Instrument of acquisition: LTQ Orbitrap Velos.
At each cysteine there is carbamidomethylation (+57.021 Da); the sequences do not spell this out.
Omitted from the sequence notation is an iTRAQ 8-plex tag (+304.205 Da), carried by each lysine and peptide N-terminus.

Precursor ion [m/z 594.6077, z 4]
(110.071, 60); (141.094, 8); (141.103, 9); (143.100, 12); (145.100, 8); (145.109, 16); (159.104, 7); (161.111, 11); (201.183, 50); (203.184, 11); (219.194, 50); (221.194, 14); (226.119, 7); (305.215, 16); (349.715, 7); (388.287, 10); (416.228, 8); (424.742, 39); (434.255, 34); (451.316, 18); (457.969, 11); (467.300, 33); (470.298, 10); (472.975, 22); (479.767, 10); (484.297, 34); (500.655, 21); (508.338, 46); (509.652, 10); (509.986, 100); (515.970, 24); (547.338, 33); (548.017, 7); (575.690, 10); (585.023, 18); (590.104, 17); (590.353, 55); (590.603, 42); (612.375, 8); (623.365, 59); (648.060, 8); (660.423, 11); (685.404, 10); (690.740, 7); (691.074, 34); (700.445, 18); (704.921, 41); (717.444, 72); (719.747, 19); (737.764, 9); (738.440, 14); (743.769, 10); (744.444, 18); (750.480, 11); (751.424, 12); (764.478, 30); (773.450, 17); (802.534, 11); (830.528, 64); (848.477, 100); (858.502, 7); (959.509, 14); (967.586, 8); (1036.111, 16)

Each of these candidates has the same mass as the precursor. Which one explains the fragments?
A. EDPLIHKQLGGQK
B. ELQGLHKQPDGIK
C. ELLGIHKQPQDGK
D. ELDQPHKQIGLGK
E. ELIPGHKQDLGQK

Selected: C, ELLGIHKQPQDGK. Matched b and y fragment ions: 3 for A, 4 for B, 23 for C, 6 for D and 6 for E.

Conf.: high
Peak assignments: y_1 (451.316), y_2 (508.338), y_3 (623.365), y_4 (751.424), y_5 (848.477), y_5²⁺ (424.742), y_7²⁺ (704.921), y_8²⁺ (773.450), y_8³⁺ (515.970), y_10²⁺ (858.502), y_12³⁺ (648.060), b_1 (434.255), b_2 (547.338), b_3 (660.423), b_4 (717.444), b_5 (830.528), b_6 (967.586), b_6²⁺ (484.297), b_7²⁺ (700.445), b_7³⁺ (467.300), b_8²⁺ (764.478), b_8³⁺ (509.986), b_10³⁺ (585.023), y_5-NH3²⁺ (416.228), y_6-NH3 (959.509), y_6-H2O²⁺ (479.767), a_5 (802.534), p-H2O⁴⁺ (590.104), p-NH3⁴⁺ (590.353), int. QP (226.119), immonium H (110.071), tag ion (305.215), p-NH3⁴⁺ 13C (590.603)